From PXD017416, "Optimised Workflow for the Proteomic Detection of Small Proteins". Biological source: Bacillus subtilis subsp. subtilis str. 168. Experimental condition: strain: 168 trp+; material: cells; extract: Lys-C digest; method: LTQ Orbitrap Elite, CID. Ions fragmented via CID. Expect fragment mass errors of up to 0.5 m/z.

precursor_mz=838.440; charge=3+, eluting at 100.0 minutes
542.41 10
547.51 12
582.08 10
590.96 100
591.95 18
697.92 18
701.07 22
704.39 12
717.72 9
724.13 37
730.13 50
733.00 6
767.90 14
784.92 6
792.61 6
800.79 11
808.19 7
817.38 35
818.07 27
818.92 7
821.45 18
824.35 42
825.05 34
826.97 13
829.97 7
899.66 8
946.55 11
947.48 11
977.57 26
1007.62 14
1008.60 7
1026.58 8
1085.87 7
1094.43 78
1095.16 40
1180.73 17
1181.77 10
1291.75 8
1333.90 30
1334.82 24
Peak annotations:
  704.39 y7
  817.38 y8 +I
  946.55 y9 +E
  542.41 y10^2 +H
  1180.73 y11 +P
  590.96 y11^2
  1094.43 y21^2
  730.13 y21^3
  800.79 y23^3 +VL
  1333.90 b13
  1181.77 y11 isotope
  1334.82 b13 isotope
Matches:
1. (+43.01)-AVLPHGVTTVVTDPHEIANVSGEK, 35%
Precursor neutral mass: 2512.298 Da